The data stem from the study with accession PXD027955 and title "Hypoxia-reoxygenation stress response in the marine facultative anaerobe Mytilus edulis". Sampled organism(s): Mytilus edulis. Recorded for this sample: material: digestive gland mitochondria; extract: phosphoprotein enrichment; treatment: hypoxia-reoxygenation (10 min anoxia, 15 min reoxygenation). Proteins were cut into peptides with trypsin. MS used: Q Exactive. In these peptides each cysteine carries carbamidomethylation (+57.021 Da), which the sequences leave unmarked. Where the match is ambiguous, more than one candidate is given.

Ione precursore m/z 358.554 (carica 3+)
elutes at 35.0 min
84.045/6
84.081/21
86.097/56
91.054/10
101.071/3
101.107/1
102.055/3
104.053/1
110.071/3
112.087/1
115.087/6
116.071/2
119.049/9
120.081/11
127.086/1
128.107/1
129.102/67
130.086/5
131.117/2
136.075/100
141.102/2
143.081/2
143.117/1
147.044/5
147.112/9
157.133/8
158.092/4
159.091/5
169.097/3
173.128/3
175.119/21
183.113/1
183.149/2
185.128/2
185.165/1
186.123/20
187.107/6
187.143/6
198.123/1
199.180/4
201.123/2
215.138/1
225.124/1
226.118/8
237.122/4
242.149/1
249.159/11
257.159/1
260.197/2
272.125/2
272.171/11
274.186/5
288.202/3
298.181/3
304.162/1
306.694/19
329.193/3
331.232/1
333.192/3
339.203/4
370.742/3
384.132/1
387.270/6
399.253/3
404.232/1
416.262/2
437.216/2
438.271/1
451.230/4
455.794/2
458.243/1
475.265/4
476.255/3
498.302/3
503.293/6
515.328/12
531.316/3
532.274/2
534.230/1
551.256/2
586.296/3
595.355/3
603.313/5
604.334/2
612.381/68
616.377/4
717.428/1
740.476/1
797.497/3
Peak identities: 175.12 (y1 +R), 274.19 (y2 +V), 387.27 (y3 +I), 515.33 (y4 +Q), 612.38 (y5 +P), 306.69 (y5 2+), 740.48 (y6 +K), 370.74 (y6 2+), 797.50 (y7 +G), 399.25 (y7 2+), 455.79 (y8 2+ +L), 158.09 (y1-NH3), 257.16 (y2-NH3), 498.30 (y4-NH3), 595.36 (y5-NH3), 298.18 (y5-NH3 2+), 249.16 (a2), 186.12 (GK internal), 198.12 (PQ-CO internal), 226.12 (PQ internal), 242.15 (QI internal), 339.20 (PQI internal), 438.27 (PQIV internal), 84.05 (Imm-Q-NH3), 84.08 (Imm-K-NH3), 86.10 (Imm-L/I), 101.07 (Imm-Q), 101.11 (Imm-K), 112.09 (Imm-R-NH3), 136.08 (Imm-Y)
Sequence: YLGKPQIVR
Conf.: 99%
Runners-up: nothing close
Chemical formula: C50H84N14O12
Calculated mass: 1072.6393 Da
Intensity explained: 60%
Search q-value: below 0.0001
Measured neutral mass: 1072.640 Da